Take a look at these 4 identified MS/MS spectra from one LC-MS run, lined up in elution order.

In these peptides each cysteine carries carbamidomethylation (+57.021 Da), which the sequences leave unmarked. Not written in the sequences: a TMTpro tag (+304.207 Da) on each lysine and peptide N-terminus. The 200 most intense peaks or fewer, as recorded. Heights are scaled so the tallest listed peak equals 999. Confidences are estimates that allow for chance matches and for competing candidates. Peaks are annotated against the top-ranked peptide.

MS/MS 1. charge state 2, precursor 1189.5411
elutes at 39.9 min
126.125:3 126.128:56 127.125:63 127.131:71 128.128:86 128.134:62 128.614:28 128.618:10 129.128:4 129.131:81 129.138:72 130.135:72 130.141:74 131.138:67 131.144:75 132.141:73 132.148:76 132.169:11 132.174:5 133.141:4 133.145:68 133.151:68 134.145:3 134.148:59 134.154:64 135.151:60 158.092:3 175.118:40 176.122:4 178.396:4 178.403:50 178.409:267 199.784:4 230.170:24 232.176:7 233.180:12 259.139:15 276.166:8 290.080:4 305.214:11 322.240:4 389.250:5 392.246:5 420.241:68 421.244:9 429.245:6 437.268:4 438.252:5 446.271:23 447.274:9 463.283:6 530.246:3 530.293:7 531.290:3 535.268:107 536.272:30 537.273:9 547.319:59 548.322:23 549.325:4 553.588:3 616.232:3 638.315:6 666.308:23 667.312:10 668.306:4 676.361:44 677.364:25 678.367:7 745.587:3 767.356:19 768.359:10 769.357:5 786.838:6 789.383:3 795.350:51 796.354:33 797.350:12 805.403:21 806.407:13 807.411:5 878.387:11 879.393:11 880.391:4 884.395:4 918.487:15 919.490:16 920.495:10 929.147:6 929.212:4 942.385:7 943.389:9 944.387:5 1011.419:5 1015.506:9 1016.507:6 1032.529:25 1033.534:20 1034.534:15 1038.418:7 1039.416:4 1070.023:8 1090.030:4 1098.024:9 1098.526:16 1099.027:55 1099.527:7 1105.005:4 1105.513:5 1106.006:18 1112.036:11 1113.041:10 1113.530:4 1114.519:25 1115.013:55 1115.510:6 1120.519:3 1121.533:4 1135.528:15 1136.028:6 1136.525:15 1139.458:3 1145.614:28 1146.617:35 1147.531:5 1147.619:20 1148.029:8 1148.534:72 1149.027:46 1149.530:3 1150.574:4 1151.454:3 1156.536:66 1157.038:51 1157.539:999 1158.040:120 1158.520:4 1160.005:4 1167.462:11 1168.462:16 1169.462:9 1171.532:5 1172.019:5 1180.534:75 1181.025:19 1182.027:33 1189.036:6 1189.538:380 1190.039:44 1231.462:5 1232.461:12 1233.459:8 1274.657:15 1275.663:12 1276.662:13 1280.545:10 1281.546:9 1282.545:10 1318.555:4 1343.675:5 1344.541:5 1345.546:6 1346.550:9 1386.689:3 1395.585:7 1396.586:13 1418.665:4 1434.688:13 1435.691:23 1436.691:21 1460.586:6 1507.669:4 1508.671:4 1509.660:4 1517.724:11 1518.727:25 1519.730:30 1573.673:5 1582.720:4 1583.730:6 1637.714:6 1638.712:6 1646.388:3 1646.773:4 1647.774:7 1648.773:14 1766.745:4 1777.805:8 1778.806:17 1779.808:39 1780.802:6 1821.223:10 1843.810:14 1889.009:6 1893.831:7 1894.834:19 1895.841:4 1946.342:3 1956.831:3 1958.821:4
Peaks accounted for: 175.118 is y1 +R, 276.166 is y2 +T, 389.250 is y3 +L, 446.271 is y4 +G, 547.319 is y5 +T, 676.361 is y6 +E, 805.403 is y7 +E, 918.487 is y8 +L, 1032.529 is y9 +N, 1145.614 is y10 +L, 1274.657 is y11 +E, 1434.688 is y12 +C, 1956.831 is y16, 420.241 is b1 +D, 535.268 is b2 +D, 666.308 is b3 +M, 795.350 is b4 +E, 942.385 is b5 +M(+15.99), 1231.462 is b7 +CE, 1344.541 is b8 +L, 158.092 is y1-NH3, 259.139 is y2-NH3, 429.245 is y4-NH3, 530.293 is y5-NH3, 1015.506 is y9-NH3, 1517.724 is y13-CH4SO, 1646.773 is y14-CH4SO, 1777.805 is y15-CH4SO, 878.387 is b5-CH4SO, 1038.418 is b6-CH4SO, 1167.462 is b7-CH4SO, 1280.545 is b8-CH4SO, 1507.669 is b10-CH4SO, 392.246 is a1, 638.315 is a3, 767.356 is a4, 1156.536 is precursor-CH4SO^2, 305.214 is intact tag, 126.125 is reporter ion, 126.128 is reporter ion, 127.125 is reporter ion, 127.131 is reporter ion, 128.128 is reporter ion, 128.134 is reporter ion, 129.128 is reporter ion, 129.131 is reporter ion, 129.138 is reporter ion, 130.135 is reporter ion, 130.141 is reporter ion, 131.138 is reporter ion, 131.144 is reporter ion, 132.141 is reporter ion, 132.148 is reporter ion, 133.141 is reporter ion, 133.145 is reporter ion, 133.151 is reporter ion, 134.145 is reporter ion, 134.148 is reporter ion, 134.154 is reporter ion, 135.151 is reporter ion, 176.122 is y1 M+1, 421.244 is b1 M+1, 447.274 is y4 M+1, 536.272 is b2 M+1, 537.273 is b2 M+2, 548.322 is y5 M+1, 549.325 is y5 M+2, 667.312 is b3 M+1, 677.364 is y6 M+1, 678.367 is y6 M+2, 768.359 is a4 M+1, 769.357 is a4 M+2, 796.354 is b4 M+1, 797.350 is b4 M+2, 806.407 is y7 M+1, 807.411 is y7 M+2, 879.393 is b5-CH4SO M+1, 880.391 is b5-CH4SO M+2, 919.490 is y8 M+1, 920.495 is y8 M+2, 943.389 is b5 M+1, 944.387 is b5 M+2, 1016.507 is y9-NH3 M+1, 1033.534 is y9 M+1, 1034.534 is y9 M+2, 1039.416 is b6-CH4SO M+1, 1146.617 is y10 M+1, 1147.619 is y10 M+2, 1157.038 is precursor-CH4SO^2 M+1, 1157.539 is precursor-CH4SO^2 M+2, 1158.040 is precursor-CH4SO^2 M+3, 1168.462 is b7-CH4SO M+1, 1169.462 is b7-CH4SO M+2, 1232.461 is b7 M+1, 1233.459 is b7 M+2, 1275.663 is y11 M+1, 1276.662 is y11 M+2, 1281.546 is b8-CH4SO M+1, 1282.545 is b8-CH4SO M+2, 1345.546 is b8 M+1, 1346.550 is b8 M+2, 1435.691 is y12 M+1, 1436.691 is y12 M+2, 1508.671 is b10-CH4SO M+1, 1518.727 is y13-CH4SO M+1, 1519.730 is y13-CH4SO M+2, 1647.774 is y14-CH4SO M+1, 1648.773 is y14-CH4SO M+2, 1778.806 is y15-CH4SO M+1, 1779.808 is y15-CH4SO M+2, 1780.802 is y15-CH4SO M+3
Best candidate: DDMEM(+15.99)CELNLEETGLTR isolated at M+2
Probability: 99%
Bond coverage: 16 of 16
Source protein: Unconventional myosin-VI (MYO6, Q9UM54)
Position in protein: 1231-1247

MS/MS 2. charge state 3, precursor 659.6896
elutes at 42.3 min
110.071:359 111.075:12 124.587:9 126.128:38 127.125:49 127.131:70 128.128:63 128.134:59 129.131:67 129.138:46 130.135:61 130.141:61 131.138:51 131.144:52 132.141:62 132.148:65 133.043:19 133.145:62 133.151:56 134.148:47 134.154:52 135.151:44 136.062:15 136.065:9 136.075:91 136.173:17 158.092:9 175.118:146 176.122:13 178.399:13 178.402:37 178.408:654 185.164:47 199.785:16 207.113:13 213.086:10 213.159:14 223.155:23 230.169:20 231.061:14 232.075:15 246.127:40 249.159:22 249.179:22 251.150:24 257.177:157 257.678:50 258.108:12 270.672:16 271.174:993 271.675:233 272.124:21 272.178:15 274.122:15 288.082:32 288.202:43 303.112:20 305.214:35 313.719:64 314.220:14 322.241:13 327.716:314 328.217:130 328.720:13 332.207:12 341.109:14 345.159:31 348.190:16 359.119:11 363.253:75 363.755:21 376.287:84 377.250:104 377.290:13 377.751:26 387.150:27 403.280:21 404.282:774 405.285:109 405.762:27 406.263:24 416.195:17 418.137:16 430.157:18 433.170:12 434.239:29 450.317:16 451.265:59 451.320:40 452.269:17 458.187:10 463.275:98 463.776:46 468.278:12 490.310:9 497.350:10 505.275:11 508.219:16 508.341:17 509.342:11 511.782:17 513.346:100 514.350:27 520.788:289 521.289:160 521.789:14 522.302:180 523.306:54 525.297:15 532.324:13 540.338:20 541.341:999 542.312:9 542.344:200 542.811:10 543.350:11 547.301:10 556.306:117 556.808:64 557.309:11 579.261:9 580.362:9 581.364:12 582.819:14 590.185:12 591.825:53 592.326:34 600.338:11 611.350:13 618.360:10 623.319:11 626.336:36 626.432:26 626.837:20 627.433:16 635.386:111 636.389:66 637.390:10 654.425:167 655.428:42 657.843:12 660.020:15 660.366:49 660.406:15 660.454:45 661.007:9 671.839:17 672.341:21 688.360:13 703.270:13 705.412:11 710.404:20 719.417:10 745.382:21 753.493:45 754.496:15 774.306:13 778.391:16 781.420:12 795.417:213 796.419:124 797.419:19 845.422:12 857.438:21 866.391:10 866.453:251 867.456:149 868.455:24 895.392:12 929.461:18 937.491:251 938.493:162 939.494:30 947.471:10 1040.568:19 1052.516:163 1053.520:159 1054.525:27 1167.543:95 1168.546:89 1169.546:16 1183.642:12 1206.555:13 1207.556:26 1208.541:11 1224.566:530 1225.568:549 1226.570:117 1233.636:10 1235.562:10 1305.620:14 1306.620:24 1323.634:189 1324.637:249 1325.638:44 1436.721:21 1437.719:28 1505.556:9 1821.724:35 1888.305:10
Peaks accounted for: 175.118 is y1 +R, 288.202 is y2 +I, 451.265 is y3 +Y, 522.302 is y4 +A, 635.386 is y5 +I, 795.417 is y6 +C, 866.453 is y7 +A, 937.491 is y8 +A, 1052.516 is y9 +D, 1167.543 is y10 +D, 1224.566 is y11 +G, 1323.634 is y12 +V, 1436.721 is y13 +L, 404.282 is b1 +V, 541.341 is b2 +H, 271.174 is b2^2, 654.425 is b3 +L, 327.716 is b3^2, 753.493 is b4 +V, 377.250 is b4^2, 405.762 is b5^2 +G, 463.275 is b6^2 +D, 1040.568 is b7 +D, 520.788 is b7^2, 556.306 is b8^2 +A, 591.825 is b9^2 +A, 671.839 is b10^2 +C, 158.092 is y1-NH3, 434.239 is y3-NH3, 505.275 is y4-NH3, 618.360 is y5-NH3, 778.391 is y6-NH3, 1206.555 is y11-H2O, 1305.620 is y12-H2O, 511.782 is b7-H2O^2, 547.301 is b8-H2O^2, 582.819 is b9-H2O^2, 376.287 is a1, 513.346 is a2, 626.432 is a3, 185.164 is int. LV-CO, 213.159 is int. LV, 223.155 is int. HL-CO, 231.061 is int. DD, 232.075 is int. AC, 246.127 is int. CI-CO, 251.150 is int. HL, 258.108 is int. DAA, 272.124 is int. VGD, 274.122 is int. CI, 288.082 is int. GDD, 303.112 is int. AAC, 345.159 is int. ACI, 348.190 is int. IAY, 359.119 is int. GDDA, 387.150 is int. VGDD, 416.195 is int. AACI, 418.137 is int. DAAC, 508.219 is int. CIAY, 110.071 is immonium H, 133.043 is immonium C(cam), 136.075 is immonium Y, 305.214 is intact tag, 126.128 is reporter ion, 127.125 is reporter ion, 127.131 is reporter ion, 128.128 is reporter ion, 128.134 is reporter ion, 129.131 is reporter ion, 129.138 is reporter ion, 130.135 is reporter ion, 130.141 is reporter ion, 131.138 is reporter ion, 131.144 is reporter ion, 132.141 is reporter ion, 132.148 is reporter ion, 133.145 is reporter ion, 133.151 is reporter ion, 134.148 is reporter ion, 134.154 is reporter ion, 135.151 is reporter ion, 111.075 is immonium H M+1, 176.122 is y1 M+1, 271.675 is b2^2 M+1, 272.178 is b2^2 M+2, 328.217 is b3^2 M+1, 328.720 is b3^2 M+2, 377.290 is a1 M+1, 377.751 is b4^2 M+1, 405.285 is b1 M+1, 406.263 is b5^2 M+1, 452.269 is y3 M+1, 463.776 is b6^2 M+1, 514.350 is a2 M+1, 521.289 is b7^2 M+1, 521.789 is b7^2 M+2, 523.306 is y4 M+1, 542.344 is b2 M+1, 543.350 is b2 M+2, 556.808 is b8^2 M+1, 557.309 is b8^2 M+2, 592.326 is b9^2 M+1, 627.433 is a3 M+1, 636.389 is y5 M+1, 637.390 is y5 M+2, 655.428 is b3 M+1, 672.341 is b10^2 M+1, 754.496 is b4 M+1, 796.419 is y6 M+1, 797.419 is y6 M+2, 867.456 is y7 M+1, 868.455 is y7 M+2, 938.493 is y8 M+1, 939.494 is y8 M+2, 1053.520 is y9 M+1, 1054.525 is y9 M+2, 1168.546 is y10 M+1, 1169.546 is y10 M+2, 1225.568 is y11 M+1, 1226.570 is y11 M+2, 1324.637 is y12 M+1, 1325.638 is y12 M+2, 1437.719 is y13 M+1
Best candidate: VHLVGDDAACIAYIR
Probability: 99%
Bond coverage: 14 of 14
Source protein: Calcium/calmodulin-dependent protein kinase type II subunit delta (CAMK2D, Q13557)
Position in protein: 419-433
Termini: one end was not made by the enzyme

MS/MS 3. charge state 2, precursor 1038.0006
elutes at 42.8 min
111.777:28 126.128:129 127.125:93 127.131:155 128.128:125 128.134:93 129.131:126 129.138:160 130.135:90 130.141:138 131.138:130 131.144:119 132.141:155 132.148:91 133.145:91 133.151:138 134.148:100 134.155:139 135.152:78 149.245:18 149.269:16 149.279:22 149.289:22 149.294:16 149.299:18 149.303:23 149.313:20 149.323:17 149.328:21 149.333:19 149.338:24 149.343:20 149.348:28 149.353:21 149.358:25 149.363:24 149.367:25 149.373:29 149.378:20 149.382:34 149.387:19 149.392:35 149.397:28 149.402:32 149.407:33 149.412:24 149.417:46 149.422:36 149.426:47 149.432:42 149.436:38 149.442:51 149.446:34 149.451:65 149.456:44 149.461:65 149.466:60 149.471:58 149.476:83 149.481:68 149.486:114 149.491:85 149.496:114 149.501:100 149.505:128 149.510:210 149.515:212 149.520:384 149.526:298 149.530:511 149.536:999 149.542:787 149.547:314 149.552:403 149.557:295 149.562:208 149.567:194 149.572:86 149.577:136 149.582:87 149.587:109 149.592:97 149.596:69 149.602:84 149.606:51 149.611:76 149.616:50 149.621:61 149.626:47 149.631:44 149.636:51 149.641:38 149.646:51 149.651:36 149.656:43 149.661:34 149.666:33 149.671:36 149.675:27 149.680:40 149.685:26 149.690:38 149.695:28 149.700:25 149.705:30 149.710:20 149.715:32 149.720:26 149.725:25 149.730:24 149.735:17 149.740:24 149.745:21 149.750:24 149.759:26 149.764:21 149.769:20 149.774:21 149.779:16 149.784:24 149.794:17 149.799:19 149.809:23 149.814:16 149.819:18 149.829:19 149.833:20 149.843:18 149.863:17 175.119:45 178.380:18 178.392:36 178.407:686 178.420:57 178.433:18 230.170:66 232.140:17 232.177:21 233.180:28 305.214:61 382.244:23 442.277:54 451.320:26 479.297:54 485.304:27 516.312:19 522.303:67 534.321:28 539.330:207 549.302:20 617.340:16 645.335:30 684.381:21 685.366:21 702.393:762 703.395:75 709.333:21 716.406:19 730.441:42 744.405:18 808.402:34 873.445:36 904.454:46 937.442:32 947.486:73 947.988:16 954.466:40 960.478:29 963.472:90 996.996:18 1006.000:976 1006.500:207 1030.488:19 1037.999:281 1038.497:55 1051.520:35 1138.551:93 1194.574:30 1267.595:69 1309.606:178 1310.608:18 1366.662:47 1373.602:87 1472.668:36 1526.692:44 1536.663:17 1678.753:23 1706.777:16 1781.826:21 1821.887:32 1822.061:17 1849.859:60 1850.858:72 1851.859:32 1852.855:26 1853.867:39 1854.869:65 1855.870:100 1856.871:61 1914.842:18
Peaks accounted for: 175.119 is y1 +R, 232.140 is y2 +G, 442.277 is y4 +PL, 539.330 is y5 +P, 702.393 is y6 +Y, 904.454 is y8 +SD, 1051.520 is y9 +F, 1138.551 is y10 +S, 1267.595 is y11 +E, 1366.662 is y12 +V, 1526.692 is y13 +C, 549.302 is b2 +PM(+15.99), 709.333 is b3 +C, 808.402 is b4 +V, 937.442 is b5 +E, 1373.602 is b9, 1536.663 is b10 +Y, 522.303 is y5-NH3, 685.366 is y6-NH3, 485.304 is b2-CH4SO, 645.335 is b3-CH4SO, 744.405 is b4-CH4SO, 873.445 is b5-CH4SO, 960.478 is b6-CH4SO, 1194.574 is b8-CH4SO, 1309.606 is b9-CH4SO, 1472.668 is b10-CH4SO, 1006.000 is precursor-CH4SO^2, 1037.999 is precursor^2, 305.214 is intact tag, 126.128 is reporter ion, 127.125 is reporter ion, 127.131 is reporter ion, 128.128 is reporter ion, 128.134 is reporter ion, 129.131 is reporter ion, 129.138 is reporter ion, 130.135 is reporter ion, 130.141 is reporter ion, 131.138 is reporter ion, 131.144 is reporter ion, 132.141 is reporter ion, 132.148 is reporter ion, 133.145 is reporter ion, 133.151 is reporter ion, 134.148 is reporter ion, 134.155 is reporter ion, 135.152 is reporter ion, 703.395 is y6 M+1, 1006.500 is precursor-CH4SO^2 M+1, 1038.497 is precursor^2 M+1, 1310.608 is b9-CH4SO M+1
Best candidate: PM(+15.99)CVESFSDYPPLGR
Probability: 90%
Bond coverage: 11 of 14

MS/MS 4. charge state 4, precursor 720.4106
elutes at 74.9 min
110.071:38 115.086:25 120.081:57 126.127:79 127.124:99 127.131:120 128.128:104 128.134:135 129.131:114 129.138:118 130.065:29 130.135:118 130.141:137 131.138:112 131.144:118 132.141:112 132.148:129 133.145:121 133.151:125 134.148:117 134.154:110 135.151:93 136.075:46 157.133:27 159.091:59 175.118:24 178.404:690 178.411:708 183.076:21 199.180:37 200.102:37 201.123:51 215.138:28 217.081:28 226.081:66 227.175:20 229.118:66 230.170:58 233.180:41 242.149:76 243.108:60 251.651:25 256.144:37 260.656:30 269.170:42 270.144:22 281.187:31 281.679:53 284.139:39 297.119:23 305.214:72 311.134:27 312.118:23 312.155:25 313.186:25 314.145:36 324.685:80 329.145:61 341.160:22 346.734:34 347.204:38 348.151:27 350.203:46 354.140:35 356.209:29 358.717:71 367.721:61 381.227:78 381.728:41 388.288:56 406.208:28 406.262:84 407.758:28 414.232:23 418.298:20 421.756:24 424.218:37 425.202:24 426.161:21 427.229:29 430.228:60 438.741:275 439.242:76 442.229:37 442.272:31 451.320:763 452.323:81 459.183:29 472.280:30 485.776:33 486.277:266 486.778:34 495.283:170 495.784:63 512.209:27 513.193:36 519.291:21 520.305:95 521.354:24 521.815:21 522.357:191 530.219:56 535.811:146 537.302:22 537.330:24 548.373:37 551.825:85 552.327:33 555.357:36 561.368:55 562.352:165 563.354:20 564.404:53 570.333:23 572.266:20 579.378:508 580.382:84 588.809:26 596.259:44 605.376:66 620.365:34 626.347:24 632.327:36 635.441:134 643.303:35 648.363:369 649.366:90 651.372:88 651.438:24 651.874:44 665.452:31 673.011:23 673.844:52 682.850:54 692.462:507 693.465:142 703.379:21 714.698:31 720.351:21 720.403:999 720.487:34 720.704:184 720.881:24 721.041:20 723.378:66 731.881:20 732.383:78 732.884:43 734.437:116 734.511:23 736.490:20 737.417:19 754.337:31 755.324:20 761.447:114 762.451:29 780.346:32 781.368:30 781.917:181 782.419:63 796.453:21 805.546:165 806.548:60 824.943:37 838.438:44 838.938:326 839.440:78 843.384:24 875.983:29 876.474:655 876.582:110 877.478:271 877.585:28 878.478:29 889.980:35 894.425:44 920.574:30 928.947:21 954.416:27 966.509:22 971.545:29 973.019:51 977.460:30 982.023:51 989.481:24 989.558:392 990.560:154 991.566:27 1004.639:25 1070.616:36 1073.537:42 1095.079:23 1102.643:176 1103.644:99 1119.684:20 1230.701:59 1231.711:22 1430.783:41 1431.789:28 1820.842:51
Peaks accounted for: 451.320 is y1 +K, 579.378 is y2 +Q, 692.462 is y3 +I, 346.734 is y3^2, 805.546 is y4 +I, 876.582 is y5 +A, 1004.639 is y6 +Q, 406.262 is b1 +T, 520.305 is b2 +N, 648.363 is b3 +Q, 761.447 is b4 +I, 876.474 is b5 +D, 989.558 is b6 +L, 1102.643 is b7 +L, 1230.701 is b8 +Q, 1430.783 is b10 +AE, 561.368 is y2-H2O, 562.352 is y2-NH3, 281.679 is y2-NH3^2, 971.545 is b6-H2O, 620.365 is a3, 199.180 is int. LL-CO, 200.102 is int. QA, 201.123 is int. IS, 217.081 is int. SE, 227.175 is int. LL, 229.118 is int. ID, 242.149 is int. QI, 243.108 is int. NQ, 311.134 is int. QAE-H2O, 313.186 is int. LQA, 314.145 is int. NQA, 329.145 is int. QAE, 427.229 is int. NQAI, 442.229 is int. LQAE, 459.183 is int. SENQ, 305.214 is intact tag, 126.127 is reporter ion, 127.124 is reporter ion, 127.131 is reporter ion, 128.128 is reporter ion, 128.134 is reporter ion, 129.131 is reporter ion, 129.138 is reporter ion, 130.135 is reporter ion, 130.141 is reporter ion, 131.138 is reporter ion, 131.144 is reporter ion, 132.141 is reporter ion, 132.148 is reporter ion, 133.145 is reporter ion, 133.151 is reporter ion, 134.148 is reporter ion, 134.154 is reporter ion, 135.151 is reporter ion, 452.323 is y1 M+1, 563.354 is y2-NH3 M+1, 580.382 is y2 M+1, 649.366 is b3 M+1, 693.465 is y3 M+1, 762.451 is b4 M+1, 806.548 is y4 M+1, 877.478 is b5 M+1, 877.585 is y5 M+1, 878.478 is b5 M+2, 990.560 is b6 M+1, 991.566 is b6 M+2, 1103.644 is b7 M+1, 1231.711 is b8 M+1, 1431.789 is b10 M+1
Best candidate: TNQIDLLQAEISENQAIIQK isolated at M+1
Probability: 98%
Bond coverage: 15 of 19
Source protein: Golgin subfamily B member 1 (GOLGB1, Q14789)
Position in protein: 1105-1124

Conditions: The sample was sourced from Homo sapiens. Cleavage enzyme: trypsin. Peptides were fragmented with HCD and the spectra were recorded on Orbitrap Fusion Lumos.